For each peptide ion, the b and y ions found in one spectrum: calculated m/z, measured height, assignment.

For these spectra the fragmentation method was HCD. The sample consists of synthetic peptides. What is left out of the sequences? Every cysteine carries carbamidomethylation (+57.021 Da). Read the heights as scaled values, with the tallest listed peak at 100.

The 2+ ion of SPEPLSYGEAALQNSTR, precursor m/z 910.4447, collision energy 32
175.12 12 y1
185.09 38 b2
276.17 3 y2
314.13 38 b3
363.20 4 y3
411.19 8 b4
477.24 10 y4
524.27 10 b5
605.30 20 y11++
605.30 20 y5
611.30 13 b6
718.38 23 y6
753.88 48 y14++
789.42 34 y7
860.46 37 y8
989.50 21 y9
1046.52 100 y10
1209.59 63 y11
1296.62 87 y12
1409.70 22 y13
1506.75 62 y14
1635.80 16 y15

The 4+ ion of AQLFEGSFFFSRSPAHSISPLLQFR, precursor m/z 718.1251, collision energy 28
175.12 3 y1
200.10 94 b2
313.19 30 b3
322.19 1 y2
387.24 3 y6++
460.26 6 b4
563.33 1 y4
589.30 2 b5
599.34 8 y10++
699.68 2 b19+++
713.05 6 y18+++
742.06 4 y19+++
761.07 25 y20+++
773.47 15 y6
804.08 38 y21+++
848.47 4 y15++
853.10 88 y22+++
860.50 24 y7
890.80 100 y23+++
922.00 5 y16++
973.58 7 y8
995.54 7 y17++
1060.61 10 y9
1069.07 4 y18++
1141.10 4 y20++
1205.62 7 y21++

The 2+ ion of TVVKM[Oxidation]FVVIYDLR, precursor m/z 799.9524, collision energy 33
175.12 17 y1
201.12 58 b2
288.20 100 y2
300.19 12 b3
403.23 5 y3
428.29 2 b4
566.29 11 y4
575.32 5 b5
650.36 18 y10++
679.38 17 y5
699.89 7 y11++
722.39 4 b6
778.45 37 y6
821.46 3 b7
877.51 29 y7
920.53 3 b8
1024.58 57 y8
1171.62 29 y9
1299.71 9 y10
1398.78 3 y11

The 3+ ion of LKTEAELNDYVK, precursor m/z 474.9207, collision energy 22
147.11 15 y1
236.64 1 b4++
242.19 8 b2
246.18 7 y2
262.64 1 y4++
272.16 12 b5++
319.66 10 y5++
336.68 34 b6++
343.23 1 b3
376.20 31 y6++
393.22 12 b7++
409.24 12 y3
440.72 2 y7++
450.25 4 b8++
472.28 7 b4
476.24 2 y8++
507.76 3 b9++
524.27 30 y4
540.76 1 y9++
543.31 15 b5
589.29 1 b10++
591.29 4 y10++
638.31 100 y5
638.82 1 b11++
655.34 21 y11++
672.36 64 b6
751.40 38 y6
785.44 7 b7
880.44 5 y7
899.48 1 b8
951.48 2 y8
1014.51 1 b9
1177.57 1 b10

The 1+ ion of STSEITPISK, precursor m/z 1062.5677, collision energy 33
147.11 1 y1
189.09 3 b2
234.14 26 y2
276.12 1 b3
347.23 4 y3
405.16 19 b4
444.28 100 y4
518.25 7 b5
545.33 27 y5
619.29 11 b6
658.41 6 y6
716.35 5 b7
787.46 2 y7
829.43 2 b8
874.49 4 y8
916.46 1 b9

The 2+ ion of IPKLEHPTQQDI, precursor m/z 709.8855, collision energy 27
132.10 2 y1
211.14 7 b2
247.13 4 y2
339.24 5 b3
375.19 8 y3
452.32 5 b4
503.25 4 y4
522.80 4 b9++
581.37 10 b5
586.82 30 b10++
604.29 3 y5
604.82 12 y10++
644.34 70 b11++
653.34 100 y11++
701.35 62 y6
718.42 41 b6
838.41 14 y7
916.53 6 b8
967.45 6 y8
1044.58 14 b9
1080.53 14 y9
1172.64 3 b10
1208.63 16 y10
1305.68 9 y11

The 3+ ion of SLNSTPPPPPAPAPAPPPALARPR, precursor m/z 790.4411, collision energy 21
201.12 2 b2
315.17 5 b3
402.20 2 b4
487.80 2 y9++
503.25 11 b5
571.84 1 y11++
600.30 1 b6
655.89 1 y13++
697.35 1 b7
739.93 1 y15++
788.46 1 y16++
836.99 3 y17++
877.54 1 y8
885.51 9 y18++
934.04 100 y19++
984.56 4 y20++
1028.08 2 y21++
1085.10 1 y22++
1395.73 1 b15

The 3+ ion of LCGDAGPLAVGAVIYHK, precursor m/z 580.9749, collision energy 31
147.11 26 y1
274.12 22 b2
284.17 14 y2
365.72 4 y6++
394.23 8 y7++
443.76 11 y8++
446.17 5 b4
447.24 27 y3
560.32 17 y4
574.23 36 b6
584.35 14 y11++
612.86 11 y12++
648.38 11 y13++
659.39 12 y5
671.28 6 b7
734.40 28 y15++
784.37 20 b8
787.45 100 y7
814.42 22 y16++
886.51 46 y8
957.55 31 y9